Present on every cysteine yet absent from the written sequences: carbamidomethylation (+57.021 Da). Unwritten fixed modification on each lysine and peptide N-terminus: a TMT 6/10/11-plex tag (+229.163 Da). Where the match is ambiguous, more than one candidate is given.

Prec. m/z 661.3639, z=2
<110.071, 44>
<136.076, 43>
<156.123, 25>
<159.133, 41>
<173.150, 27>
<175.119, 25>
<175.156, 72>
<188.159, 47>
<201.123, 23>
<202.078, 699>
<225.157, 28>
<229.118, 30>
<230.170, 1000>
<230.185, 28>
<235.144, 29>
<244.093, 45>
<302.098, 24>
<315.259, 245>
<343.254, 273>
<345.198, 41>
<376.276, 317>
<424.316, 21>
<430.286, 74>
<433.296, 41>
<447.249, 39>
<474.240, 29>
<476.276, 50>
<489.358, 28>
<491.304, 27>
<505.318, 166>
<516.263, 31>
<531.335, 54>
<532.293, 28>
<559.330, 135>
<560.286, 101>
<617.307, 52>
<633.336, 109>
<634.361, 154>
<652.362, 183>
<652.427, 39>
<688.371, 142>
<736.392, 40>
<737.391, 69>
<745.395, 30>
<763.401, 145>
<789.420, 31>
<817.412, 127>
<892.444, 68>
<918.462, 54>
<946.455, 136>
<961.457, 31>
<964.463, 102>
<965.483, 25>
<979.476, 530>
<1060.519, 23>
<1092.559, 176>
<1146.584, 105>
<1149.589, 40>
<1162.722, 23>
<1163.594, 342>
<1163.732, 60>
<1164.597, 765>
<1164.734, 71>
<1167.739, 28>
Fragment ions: y1 +K = 376.276 | y2 +E = 505.318 | y3 +E = 634.361 | y4 +E = 763.401 | y5 +E = 892.444 | y6 +S = 979.476 | b1 +I = 343.254 | b2 +S = 430.286 | b3 +E = 559.330 | b4 +E = 688.371 | b5 +E = 817.412 | b6 +E = 946.455 | y4-H2O = 745.395 | a1 = 315.259 | a3 = 531.335 | a5 = 789.420 | a6 = 918.462 | precursor-H2O 2+ = 652.362 | whole tag = 230.170
Peptide matches:
1) ISEEEEK, probability 0.99
Matched intensity: 51% | Cleavages seen: 6 of 6 | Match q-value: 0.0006 | Neutral mass: 1320.713 Da | Stretches of unproven order: none

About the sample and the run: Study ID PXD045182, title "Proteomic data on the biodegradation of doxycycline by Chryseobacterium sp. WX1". Derived from Chryseobacterium sp. P567. Sample conditions: strain: WX1; material: cells; time: 24 h; medium: doxycycline degradation medium. The protease used was trypsin. The mass spectrometer used was Orbitrap Exploris 480, with HCD as the fragmentation method.